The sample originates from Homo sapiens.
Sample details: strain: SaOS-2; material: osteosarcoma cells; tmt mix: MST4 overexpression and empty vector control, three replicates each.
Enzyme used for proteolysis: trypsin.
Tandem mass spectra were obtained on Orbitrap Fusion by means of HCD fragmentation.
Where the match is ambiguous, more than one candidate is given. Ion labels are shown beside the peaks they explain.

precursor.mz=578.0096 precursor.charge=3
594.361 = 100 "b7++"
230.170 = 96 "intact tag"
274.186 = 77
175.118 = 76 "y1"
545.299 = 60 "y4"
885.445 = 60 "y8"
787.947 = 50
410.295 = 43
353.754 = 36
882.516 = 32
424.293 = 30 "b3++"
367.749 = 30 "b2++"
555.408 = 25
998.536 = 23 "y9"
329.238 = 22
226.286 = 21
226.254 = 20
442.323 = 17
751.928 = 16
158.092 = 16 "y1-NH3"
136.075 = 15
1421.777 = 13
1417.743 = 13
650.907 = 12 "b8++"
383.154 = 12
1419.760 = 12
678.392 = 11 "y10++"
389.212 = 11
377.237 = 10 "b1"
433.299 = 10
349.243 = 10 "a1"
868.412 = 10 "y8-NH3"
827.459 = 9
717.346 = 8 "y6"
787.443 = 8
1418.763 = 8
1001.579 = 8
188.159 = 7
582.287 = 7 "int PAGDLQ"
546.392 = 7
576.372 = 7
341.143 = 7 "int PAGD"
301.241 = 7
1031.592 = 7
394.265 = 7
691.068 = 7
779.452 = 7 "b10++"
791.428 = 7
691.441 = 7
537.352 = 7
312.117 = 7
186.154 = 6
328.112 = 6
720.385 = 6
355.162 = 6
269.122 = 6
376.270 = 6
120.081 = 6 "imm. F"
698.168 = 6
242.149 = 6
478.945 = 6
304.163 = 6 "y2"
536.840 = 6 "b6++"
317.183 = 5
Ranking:
  [TMT6plex]-FK[TMT6plex]LPAGDLQER (99%)
Chemical formula: C73[13C]8H132N18[15N]2O21
Precursor error: -0.9 ppm
Explained intensity: 49%
Bonds covered: 9 of 10
Source protein: Syntaxin-10 (STX10, O60499)
Neutral mass: 1731.007 Da
Residues whose order the peaks leave open: P4-A5